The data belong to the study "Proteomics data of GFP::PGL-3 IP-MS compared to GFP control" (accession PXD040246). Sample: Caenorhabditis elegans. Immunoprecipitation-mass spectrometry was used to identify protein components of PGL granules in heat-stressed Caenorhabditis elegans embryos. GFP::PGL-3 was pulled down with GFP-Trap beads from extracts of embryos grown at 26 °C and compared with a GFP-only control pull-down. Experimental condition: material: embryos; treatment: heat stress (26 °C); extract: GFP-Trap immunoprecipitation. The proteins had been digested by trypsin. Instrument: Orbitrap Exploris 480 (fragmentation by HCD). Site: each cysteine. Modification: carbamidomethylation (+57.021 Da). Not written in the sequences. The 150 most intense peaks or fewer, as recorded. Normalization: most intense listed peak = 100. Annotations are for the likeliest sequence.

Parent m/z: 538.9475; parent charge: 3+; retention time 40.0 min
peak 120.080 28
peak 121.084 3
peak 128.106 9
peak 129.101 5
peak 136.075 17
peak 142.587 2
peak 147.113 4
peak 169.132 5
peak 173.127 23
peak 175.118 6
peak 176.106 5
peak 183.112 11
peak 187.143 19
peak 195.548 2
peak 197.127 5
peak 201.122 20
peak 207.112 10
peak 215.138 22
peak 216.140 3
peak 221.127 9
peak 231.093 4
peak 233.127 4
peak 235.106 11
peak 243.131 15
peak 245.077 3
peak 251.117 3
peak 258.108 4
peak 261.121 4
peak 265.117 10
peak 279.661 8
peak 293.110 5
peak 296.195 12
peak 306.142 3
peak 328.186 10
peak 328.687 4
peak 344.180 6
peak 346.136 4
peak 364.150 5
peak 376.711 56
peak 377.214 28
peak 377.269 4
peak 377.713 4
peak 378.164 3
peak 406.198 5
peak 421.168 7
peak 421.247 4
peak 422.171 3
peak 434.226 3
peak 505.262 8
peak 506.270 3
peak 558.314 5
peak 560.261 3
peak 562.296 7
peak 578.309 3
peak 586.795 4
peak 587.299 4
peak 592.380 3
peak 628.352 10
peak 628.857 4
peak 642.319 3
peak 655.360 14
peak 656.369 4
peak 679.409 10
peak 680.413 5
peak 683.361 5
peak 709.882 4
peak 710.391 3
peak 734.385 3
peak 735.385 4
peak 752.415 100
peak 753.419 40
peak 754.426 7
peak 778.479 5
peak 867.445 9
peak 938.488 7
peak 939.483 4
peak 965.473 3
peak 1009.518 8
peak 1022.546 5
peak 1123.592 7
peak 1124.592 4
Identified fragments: 175.118 y1+, 558.314 y4+, 279.661 y4++, 655.360 y5+, 328.186 y5++, 752.415 y6+, 376.711 y6++, 867.445 y7+, 434.226 y7++, 938.488 y8+, 1009.518 y9+, 505.262 y9++, 586.795 y10++, 201.122 b2+, 735.385 y6-NH3+, 183.112 b2-H2O+, 296.195 b3-H2O+, 173.127 a2+, 187.143 internal-TL-CO, 197.127 internal-TL-H2O, 207.112 internal-YA-CO, 215.138 internal-TL, 235.106 internal-YA, 243.131 internal-LE, 258.108 internal-AAD, 265.117 internal-EY-CO, 293.110 internal-EY, 306.142 internal-YAA, 344.180 internal-TLE, 346.136 internal-EYA-H2O, 364.150 internal-EYA, 406.198 internal-LEY, 421.168 internal-YAAD, 578.309 internal-PPHFV, 120.080 immonium F, 136.075 immonium Y, 121.084 immonium F isotope, 216.140 internal-TL isotope, 328.687 y5++ isotope, 377.214 y6++ isotope, 377.713 y6++ 2nd isotope, 422.171 internal-YAAD isotope, 587.299 y10++ isotope, 656.369 y5+ isotope, 753.419 y6+ isotope, 754.426 y6+ 2nd isotope, 939.483 y8+ isotope
Interpretation: VTLEYAADPPHFVR
Certainty: 99%
Theoretical neutral mass: 1613.8202 Da
Cleavages seen: 9 of 13
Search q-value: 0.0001
From protein: RNA polymerase-associated protein LEO1 (leo-1, Q17431)
Protein positions: 157-170
Organism: Caenorhabditis elegans
Precursor neutral mass: 1613.821 Da
Order not shown by the fragments: V1-T2, L3-E4, H11-V13